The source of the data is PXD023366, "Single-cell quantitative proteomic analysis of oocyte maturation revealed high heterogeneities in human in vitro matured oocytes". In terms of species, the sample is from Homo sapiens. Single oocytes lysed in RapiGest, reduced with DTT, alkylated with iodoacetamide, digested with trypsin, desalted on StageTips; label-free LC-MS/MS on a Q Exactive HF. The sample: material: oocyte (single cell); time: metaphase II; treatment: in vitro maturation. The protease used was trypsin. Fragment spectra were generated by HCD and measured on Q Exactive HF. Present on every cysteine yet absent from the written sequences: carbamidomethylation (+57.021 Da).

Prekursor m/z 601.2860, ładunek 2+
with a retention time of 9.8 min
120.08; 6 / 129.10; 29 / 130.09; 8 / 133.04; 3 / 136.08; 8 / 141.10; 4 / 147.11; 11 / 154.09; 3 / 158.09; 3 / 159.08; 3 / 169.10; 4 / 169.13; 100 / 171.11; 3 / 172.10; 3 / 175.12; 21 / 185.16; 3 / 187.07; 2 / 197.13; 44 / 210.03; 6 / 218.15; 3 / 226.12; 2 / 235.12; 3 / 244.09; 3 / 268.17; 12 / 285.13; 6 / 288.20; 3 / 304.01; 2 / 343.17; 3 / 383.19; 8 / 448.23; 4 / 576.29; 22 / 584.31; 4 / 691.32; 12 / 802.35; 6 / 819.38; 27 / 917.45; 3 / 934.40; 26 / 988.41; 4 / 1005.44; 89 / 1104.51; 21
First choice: PVADQDQCIR (confidence 99%)
Mods: only the fixed ones
Formula: C48H80N16O18S
Calculated monoisotopic mass: 1200.5557 Da
Precursor mass error: +1.4 ppm
Intensity explained: 79%
Cleavages seen: 9 of 9
Species: Homo sapiens
Order not shown by the fragments: none
Peak annotations: 133.04: Imm-C(cam); 158.09: y1-NH3; 159.08: internal-AD-CO; 169.13: a2; 171.11: internal-VA; 175.12: y1; 187.07: internal-AD; 197.13: b2; 244.09: internal-DQ; 268.17: b3; 288.20: y2; 383.19: b4; 448.23: y3; 576.29: y4; 691.32: y5; 802.35: y6-NH3; 819.38: y6; 934.40: y7; 988.41: y8-NH3; 1005.44: y8; 1104.51: y9